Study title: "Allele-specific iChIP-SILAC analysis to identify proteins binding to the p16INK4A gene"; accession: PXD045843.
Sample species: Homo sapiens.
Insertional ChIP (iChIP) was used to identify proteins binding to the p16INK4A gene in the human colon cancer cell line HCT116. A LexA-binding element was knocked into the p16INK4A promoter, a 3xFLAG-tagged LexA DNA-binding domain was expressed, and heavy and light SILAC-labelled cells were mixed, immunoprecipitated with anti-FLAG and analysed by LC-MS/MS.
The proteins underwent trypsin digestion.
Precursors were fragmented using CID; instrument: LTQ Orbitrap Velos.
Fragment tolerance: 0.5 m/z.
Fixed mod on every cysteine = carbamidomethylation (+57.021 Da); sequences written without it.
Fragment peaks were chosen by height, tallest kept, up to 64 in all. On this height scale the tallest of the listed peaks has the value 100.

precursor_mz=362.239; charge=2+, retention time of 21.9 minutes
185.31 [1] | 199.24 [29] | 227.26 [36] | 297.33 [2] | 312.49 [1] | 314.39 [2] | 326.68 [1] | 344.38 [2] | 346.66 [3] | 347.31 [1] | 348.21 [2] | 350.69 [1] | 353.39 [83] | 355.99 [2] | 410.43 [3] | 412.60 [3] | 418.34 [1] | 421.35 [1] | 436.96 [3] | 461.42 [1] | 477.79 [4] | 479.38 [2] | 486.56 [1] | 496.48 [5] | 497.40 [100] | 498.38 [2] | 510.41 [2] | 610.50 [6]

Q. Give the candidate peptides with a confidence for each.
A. LLSISGK(+6) [highly likely, 95%]

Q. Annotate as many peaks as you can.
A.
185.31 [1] n/a | 199.24 [29] a2 | 227.26 [36] b2 | 297.33 [2] n/a | 312.49 [1] n/a | 314.39 [2] b3 | 326.68 [1] n/a | 344.38 [2] n/a | 346.66 [3] n/a | 347.31 [1] n/a | 348.21 [2] n/a | 350.69 [1] n/a | 353.39 [83] prec-H2O^2 | 355.99 [2] n/a | 410.43 [3] y4 | 412.60 [3] n/a | 418.34 [1] n/a | 421.35 [1] n/a | 436.96 [3] n/a | 461.42 [1] n/a | 477.79 [4] n/a | 479.38 [2] n/a | 486.56 [1] n/a | 496.48 [5] b5-H2O | 497.40 [100] y5 | 498.38 [2] y5 isotope | 510.41 [2] n/a | 610.50 [6] y6

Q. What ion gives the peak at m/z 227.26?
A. The annotation at m/z 227.26 is b2, which stands for the first 2 residues (LL), charge 1+.

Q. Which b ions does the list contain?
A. b2 and b3.

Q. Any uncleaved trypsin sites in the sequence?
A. No, none.

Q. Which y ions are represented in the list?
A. y4, y5 and y6.